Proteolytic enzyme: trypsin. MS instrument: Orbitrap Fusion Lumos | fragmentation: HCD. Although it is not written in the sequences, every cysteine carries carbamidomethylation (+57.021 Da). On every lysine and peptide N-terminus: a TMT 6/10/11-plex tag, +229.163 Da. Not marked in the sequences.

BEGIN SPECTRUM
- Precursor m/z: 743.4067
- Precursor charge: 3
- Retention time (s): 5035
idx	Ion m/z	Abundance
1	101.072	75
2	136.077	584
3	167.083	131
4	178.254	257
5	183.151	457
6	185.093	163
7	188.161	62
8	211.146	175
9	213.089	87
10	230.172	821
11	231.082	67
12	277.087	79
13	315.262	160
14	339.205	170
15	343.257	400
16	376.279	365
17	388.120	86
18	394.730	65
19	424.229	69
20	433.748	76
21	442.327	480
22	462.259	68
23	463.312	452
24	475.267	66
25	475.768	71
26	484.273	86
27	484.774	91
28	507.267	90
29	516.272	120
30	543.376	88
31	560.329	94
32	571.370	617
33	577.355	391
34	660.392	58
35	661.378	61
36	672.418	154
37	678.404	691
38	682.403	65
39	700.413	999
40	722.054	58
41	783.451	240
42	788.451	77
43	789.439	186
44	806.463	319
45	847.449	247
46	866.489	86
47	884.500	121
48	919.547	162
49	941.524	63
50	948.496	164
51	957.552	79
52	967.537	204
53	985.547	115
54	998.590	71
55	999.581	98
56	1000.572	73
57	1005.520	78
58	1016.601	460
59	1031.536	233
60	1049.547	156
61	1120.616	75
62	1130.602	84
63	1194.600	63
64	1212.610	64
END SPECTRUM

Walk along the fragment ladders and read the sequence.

Precursor record: m/z 743.4067 | charge 3+ | neutral mass 2227.198 Da.

y ladder, starting at 19.018 for water plus a proton, read from the C-terminus:
y1 376.279: +357.261 = K(+229.16)
y2 463.312: +87.033 = S
y3 577.355: +114.043 = N
y4 678.404: +101.049 = T
y5 806.463: +128.059 = Q
y6 919.547: +113.084 = L/I
y7 1016.601: +97.054 = P
From the last y ion up to MH+: 1211.60 = a gap of unknown composition

b series read N-terminus first; origin at a proton (1.007):
b1 343.257: +342.250 = L/I with the terminal +229.16
b2 442.327: +99.070 = V
b3 571.370: +129.043 = E
b4 700.413: +129.043 = E
b5 847.449: +147.036 = M(+15.99)
b6 948.496: +101.047 = T
b7 1049.547: +101.051 = T
b8 1212.610: +163.063 = Y

Sequence matched: IVEEM(+15.99)TTYPLQTNSK (theoretical mass 2227.181 Da). Caveat: nothing in these steps tells L from I.

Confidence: 0.99
Interpreted peaks: Imm-Q 101.072, Imm-Y 136.077, internal PL-CO 183.151, internal PL 211.146, tag ion 230.172, internal EM(+15.99) 277.087, a1 315.262, internal PLQ 339.205, b1 343.257, y1 376.279, y5-H2O++ 394.730, b2 442.327, y2 463.312, a3 543.376, y3-NH3 560.329, b3 571.370, y3 577.355, y4-H2O 660.392, y4-NH3 661.378, a4 672.418, y4 678.404, b4-H2O 682.403, b4 700.413, b5-CH4SO 783.451, y5-H2O 788.451, y5-NH3 789.439, y5 806.463, b5 847.449, b6-CH4SO 884.500, y6 919.547, b6 948.496, b7-CH4SO 985.547, y7-H2O 998.590, y7-NH3 999.581, y7 1016.601, b7-H2O 1031.536, b7 1049.547, b8-H2O 1194.600, b8 1212.610